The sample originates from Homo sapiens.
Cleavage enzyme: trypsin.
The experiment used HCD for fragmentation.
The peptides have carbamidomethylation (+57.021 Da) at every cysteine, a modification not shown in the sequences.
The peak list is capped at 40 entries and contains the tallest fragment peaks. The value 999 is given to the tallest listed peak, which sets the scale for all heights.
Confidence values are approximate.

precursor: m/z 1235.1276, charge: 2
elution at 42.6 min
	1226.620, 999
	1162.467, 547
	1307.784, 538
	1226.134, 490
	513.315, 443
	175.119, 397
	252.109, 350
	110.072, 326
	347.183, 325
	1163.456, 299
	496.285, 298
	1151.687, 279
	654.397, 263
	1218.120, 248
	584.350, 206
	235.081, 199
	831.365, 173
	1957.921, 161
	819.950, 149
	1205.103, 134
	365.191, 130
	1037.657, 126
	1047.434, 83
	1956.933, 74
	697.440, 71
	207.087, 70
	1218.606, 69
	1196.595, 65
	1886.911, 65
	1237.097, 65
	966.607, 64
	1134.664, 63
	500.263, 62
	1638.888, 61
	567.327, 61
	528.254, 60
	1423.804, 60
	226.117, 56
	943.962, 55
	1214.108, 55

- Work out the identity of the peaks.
  - 175.119: y1 +R
- 513.315: y4 +PLQ
- 584.350: y5 +A
- 697.440: y6 +L
- 966.607: y9 +GVI
- 1037.657: y10 +A
- 1151.687: y11 +N
- 1307.784: y12 +R
- 654.397: y12 2+
- 1638.888: y15 +SED
- 819.950: y15 2+
- 252.109: b2 +HN
- 365.191: b3 +L
- 528.254: b4 +Y
- 831.365: b7 +SSE
- 1047.434: b9 +SE
- 1162.467: b10 +D
- 1956.933: b18
- 496.285: y4-NH3
- 567.327: y5-NH3
- 1134.664: y11-NH3
- 235.081: b2-NH3
- 347.183: b3-H2O
- 500.263: a4
- 1226.134: precursor-H2O 2+
- 1226.620: precursor-NH3 2+
- 110.072: H immonium
- 1957.921: b18 M+1

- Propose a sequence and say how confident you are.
  HNLYSSESEDRNAGVILAPLQR, 99%

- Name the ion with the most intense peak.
  Assignment for m/z 1226.620: precursor-NH3 2+, i.e. the whole peptide after loss of ammonia.

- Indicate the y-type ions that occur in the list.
  y1, y4, y5, y6, y9, y10, y11, y12 and y15.

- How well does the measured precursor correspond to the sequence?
  Taking 1235.1277 as the calculated m/z, the error equals -0.1 ppm.